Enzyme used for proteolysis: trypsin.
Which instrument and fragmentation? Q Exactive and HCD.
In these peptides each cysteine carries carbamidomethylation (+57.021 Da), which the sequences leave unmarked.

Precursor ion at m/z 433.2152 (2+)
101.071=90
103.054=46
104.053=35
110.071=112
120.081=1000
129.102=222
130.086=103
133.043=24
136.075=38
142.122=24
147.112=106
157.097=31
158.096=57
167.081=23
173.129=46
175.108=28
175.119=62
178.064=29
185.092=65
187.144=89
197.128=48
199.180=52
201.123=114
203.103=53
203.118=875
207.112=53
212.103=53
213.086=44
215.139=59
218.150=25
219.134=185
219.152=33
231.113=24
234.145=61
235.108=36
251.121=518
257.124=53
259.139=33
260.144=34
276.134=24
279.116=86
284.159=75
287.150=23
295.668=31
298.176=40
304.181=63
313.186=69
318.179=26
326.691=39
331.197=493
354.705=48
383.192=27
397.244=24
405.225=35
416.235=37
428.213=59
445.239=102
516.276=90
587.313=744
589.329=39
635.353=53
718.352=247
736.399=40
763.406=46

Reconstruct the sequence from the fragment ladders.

The precursor appears at m/z 433.2152 with charge 2+; its neutral mass is 864.416 Da.

Start at 19.018 (water plus a proton) and follow the y series from the C-terminus:
y1 147.112: +128.094 = K
y2 234.145: +87.033 = S
y3 331.197: +97.052 = P
y4 445.239: +114.042 = N
y5 516.276: +71.037 = A
y6 587.313: +71.037 = A
y7 718.352: +131.039 = M
From the last y ion to the whole peptide (MH+): 147.07 = F

The peptide matched here is FMAANPSK; its mass is calculated as 864.416 Da.

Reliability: secure
Peak identities: 147.112 = y1+; 234.145 = y2+; 331.197 = y3+; 445.239 = y4+; 516.276 = y5+; 587.313 = y6+; 718.352 = y7+; 279.116 = b2+; 129.102 = y1-H2O+; 130.086 = y1-NH3+; 313.186 = y3-H2O+; 428.213 = y4-NH3+; 251.121 = a2+; 157.097 = int(PS-CO); 167.081 = int(PS-H2O); 185.092 = int(PS); 212.103 = int(NP); 257.124 = int(AAN); 104.053 = M immonium; 120.081 = F immonium